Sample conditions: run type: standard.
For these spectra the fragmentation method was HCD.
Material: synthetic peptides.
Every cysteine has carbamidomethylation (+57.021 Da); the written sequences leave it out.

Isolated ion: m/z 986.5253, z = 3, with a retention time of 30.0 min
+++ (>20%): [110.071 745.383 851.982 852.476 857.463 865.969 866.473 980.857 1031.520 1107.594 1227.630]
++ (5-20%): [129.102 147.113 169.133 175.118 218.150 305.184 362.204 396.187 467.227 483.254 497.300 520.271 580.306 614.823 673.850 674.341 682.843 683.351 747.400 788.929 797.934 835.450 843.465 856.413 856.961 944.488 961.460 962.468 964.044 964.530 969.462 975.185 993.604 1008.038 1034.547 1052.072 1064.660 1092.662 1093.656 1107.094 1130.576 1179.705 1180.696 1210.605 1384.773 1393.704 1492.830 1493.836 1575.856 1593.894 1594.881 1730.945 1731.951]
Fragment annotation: 147.113 -> y1 | 218.150 -> y2 | 305.184 -> y3 | 362.204 -> y4 | 520.271 -> y6 | 745.383 -> y9 | 944.488 -> y11 | 1031.520 -> y12 | 1130.576 -> y13 | 1227.630 -> y14 | 682.843 -> y15^2+ | 993.604 -> b8 | 497.300 -> b8^2+ | 1092.662 -> b9 | 1179.705 -> b10 | 1492.830 -> b13 | 1593.894 -> b14 | 1730.945 -> b15 | 865.969 -> b15^2+ | 964.044 -> b17^2+ | 1107.094 -> b20^2+ | 129.102 -> y1-18 | 856.413 -> y10-17 | 1210.605 -> y14-17 | 673.850 -> y15-18^2+ | 674.341 -> y15-17^2+ | 1575.856 -> b14-18 | 788.929 -> b14-17^2+ | 856.961 -> b15-18^2+ | 857.463 -> b15-17^2+ | 1034.547 -> b19-17^2+ | 980.857 -> prec-17^3+ | 483.254 -> int PVSAQ | 580.306 -> int PVSAQP | 110.071 -> H immonium | 683.351 -> y15^2+ M+1 | 866.473 -> b15^2+ M+1 | 1093.656 -> b9 M+1 | 1493.836 -> b13 M+1 | 1731.951 -> b15 M+1
First choice: RKPLLQAWVSPSETHPVSAQPGAGTGSAK (99%)
Backbone bonds with an ion: 15 of 28
Precursor neutral mass: 2956.554 Da
Order taken from the database: R1-W8, P11-E13, A19-Q20, P21-A23, G24-T25